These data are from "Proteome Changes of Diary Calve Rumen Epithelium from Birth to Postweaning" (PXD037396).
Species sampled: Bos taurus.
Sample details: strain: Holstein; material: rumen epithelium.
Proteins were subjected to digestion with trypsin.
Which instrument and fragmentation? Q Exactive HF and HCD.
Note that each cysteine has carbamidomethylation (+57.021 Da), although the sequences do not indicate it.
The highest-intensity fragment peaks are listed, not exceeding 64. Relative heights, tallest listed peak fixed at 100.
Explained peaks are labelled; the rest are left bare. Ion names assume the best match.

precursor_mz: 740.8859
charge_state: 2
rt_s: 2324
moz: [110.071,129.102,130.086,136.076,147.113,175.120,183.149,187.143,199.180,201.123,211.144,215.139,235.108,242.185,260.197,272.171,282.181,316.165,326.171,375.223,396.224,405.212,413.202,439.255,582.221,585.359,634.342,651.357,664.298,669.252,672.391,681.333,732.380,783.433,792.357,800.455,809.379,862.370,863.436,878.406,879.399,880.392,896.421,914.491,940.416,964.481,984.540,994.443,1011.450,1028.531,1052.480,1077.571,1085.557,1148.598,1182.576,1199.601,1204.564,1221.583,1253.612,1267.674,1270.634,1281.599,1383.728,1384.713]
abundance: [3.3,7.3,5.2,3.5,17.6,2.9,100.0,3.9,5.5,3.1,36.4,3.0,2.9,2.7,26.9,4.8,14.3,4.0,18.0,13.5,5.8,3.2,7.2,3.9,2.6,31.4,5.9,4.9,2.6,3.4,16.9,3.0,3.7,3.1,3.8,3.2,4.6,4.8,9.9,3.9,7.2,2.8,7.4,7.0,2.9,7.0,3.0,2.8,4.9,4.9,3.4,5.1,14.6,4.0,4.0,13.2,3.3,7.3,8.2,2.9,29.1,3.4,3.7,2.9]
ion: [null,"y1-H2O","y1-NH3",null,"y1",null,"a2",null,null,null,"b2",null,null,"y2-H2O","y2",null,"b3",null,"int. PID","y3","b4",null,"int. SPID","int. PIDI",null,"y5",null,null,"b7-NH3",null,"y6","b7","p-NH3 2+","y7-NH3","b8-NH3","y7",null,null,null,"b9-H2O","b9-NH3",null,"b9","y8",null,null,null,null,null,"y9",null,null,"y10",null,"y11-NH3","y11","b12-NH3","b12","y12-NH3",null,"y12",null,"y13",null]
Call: PIANGNNQSPIDIK
Confidence in the match: 99%
Modifications: none; Elemental formula: C63H105N19O22; Matched intensity: 78%; Bond coverage: 12 of 13; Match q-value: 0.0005; Residues whose order the peaks leave open: P10-I11